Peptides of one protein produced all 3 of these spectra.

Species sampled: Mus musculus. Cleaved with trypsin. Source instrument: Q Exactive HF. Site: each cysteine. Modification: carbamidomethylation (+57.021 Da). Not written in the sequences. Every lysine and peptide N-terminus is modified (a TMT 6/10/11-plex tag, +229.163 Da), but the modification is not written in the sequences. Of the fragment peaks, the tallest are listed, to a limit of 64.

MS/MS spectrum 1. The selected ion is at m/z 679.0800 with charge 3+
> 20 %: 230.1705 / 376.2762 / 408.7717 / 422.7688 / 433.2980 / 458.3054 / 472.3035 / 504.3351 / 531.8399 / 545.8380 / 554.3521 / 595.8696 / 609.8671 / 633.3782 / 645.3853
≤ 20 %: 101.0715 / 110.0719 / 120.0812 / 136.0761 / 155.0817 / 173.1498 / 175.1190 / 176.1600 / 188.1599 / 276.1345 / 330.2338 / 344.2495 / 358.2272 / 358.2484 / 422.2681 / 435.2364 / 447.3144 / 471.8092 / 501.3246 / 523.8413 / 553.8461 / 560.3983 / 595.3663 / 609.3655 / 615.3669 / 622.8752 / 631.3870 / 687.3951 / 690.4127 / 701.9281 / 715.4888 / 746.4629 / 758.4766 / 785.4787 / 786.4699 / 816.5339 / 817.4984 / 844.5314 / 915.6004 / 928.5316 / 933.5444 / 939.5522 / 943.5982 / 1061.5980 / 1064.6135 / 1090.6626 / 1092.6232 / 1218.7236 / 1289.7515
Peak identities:
376.2762 → y1
433.2980 → y2
504.3351 → y3
633.3782 → y4
746.4629 → y5
817.4984 → y6
1092.6232 → y8
358.2272 → b1
715.4888 → b2
358.2484 → b2++
844.5314 → b3
422.7688 → b3++
943.5982 → b4
472.3035 → b4++
1090.6626 → b5
545.8380 → b5++
1218.7236 → b6
609.8671 → b6++
645.3853 → b7++
701.9281 → b8++
615.3669 → y4-H2O
928.5316 → y7-NH3
330.2338 → a1
816.5339 → a3
915.6004 → a4
276.1345 → int FQ
101.0715 → immonium Q
120.0812 → immonium F
230.1705 → tag ion
Interpretation: QKEVFQALEAGK, 0.99

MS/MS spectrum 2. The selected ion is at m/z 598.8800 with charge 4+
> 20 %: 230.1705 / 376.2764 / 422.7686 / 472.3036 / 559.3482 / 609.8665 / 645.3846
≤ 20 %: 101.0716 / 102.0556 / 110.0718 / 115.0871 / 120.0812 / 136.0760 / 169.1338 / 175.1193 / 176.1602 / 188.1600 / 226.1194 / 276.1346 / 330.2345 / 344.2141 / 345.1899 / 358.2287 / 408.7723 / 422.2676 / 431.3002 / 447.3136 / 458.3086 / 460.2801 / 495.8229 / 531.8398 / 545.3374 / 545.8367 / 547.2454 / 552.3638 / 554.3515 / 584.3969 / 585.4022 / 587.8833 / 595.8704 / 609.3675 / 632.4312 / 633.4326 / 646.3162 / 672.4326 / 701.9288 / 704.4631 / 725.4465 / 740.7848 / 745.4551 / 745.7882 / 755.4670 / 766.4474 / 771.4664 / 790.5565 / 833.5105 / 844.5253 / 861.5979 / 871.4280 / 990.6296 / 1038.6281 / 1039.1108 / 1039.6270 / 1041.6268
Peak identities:
376.2764 → y1
790.5565 → y3
861.5979 → y4
431.3002 → y4++
990.6296 → y5
495.8229 → y5++
552.3638 → y6++
587.8833 → y7++
725.4465 → y9++
358.2287 → b1
844.5253 → b3
422.7686 → b3++
472.3036 → b4++
545.8367 → b5++
609.8665 → b6++
645.3846 → b7++
701.9288 → b8++
766.4474 → b9++
330.2345 → a1
101.0716 → immonium Q
102.0556 → immonium E
120.0812 → immonium F
230.1705 → tag ion
Interpretation: QKEVFQALEAGKK, 0.90

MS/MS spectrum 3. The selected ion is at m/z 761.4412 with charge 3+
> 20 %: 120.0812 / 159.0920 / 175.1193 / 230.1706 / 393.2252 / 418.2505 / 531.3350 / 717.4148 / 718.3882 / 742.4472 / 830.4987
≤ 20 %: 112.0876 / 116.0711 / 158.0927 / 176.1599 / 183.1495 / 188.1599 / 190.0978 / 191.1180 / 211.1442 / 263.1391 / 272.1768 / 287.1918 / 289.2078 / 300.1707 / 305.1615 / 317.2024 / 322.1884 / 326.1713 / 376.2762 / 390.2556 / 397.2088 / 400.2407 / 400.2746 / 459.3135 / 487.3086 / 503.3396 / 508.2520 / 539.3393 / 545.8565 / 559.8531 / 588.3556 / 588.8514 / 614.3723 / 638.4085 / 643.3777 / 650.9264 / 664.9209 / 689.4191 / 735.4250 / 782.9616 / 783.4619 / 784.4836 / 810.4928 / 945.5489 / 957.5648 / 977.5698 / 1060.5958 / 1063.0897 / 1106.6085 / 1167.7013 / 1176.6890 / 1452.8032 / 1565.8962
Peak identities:
175.1193 → y1
322.1884 → y2
393.2252 → y3
508.2520 → y4
718.3882 → y6
1176.6890 → y8
588.8514 → y8++
1452.8032 → y10
1565.8962 → y11
317.2024 → b1
418.2505 → b2
531.3350 → b3
717.4148 → b4
830.4987 → b5
977.5698 → b6
1106.6085 → b7
782.9616 → b9++
945.5489 → b12++
158.0927 → y1-NH3
305.1615 → y2-NH3
400.2407 → b2-H2O
289.2078 → a1
390.2556 → a2
503.3396 → a3
689.4191 → a4
183.1495 → int PL-CO
211.1442 → int PL
272.1768 → int LW-CO
300.1707 → int LW
326.1713 → int PLD
397.2088 → int PLDA
459.3135 → int TK
588.3556 → int ETK
735.4250 → int FETK
112.0876 → immonium R-NH3
120.0812 → immonium F
159.0920 → immonium W
230.1706 → tag ion
783.4619 → b9++ isotope
Interpretation: STLWLFETKPLDAFR, 0.99

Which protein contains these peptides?
Xin actin-binding repeat-containing protein 1 (Xirp1, O70373).

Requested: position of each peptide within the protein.
STLWLFETKPLDAFR (380-394), QKEVFQALEAGK (700-711), QKEVFQALEAGKK (700-712).

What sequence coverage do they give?
28 of its 1129 residues (2%).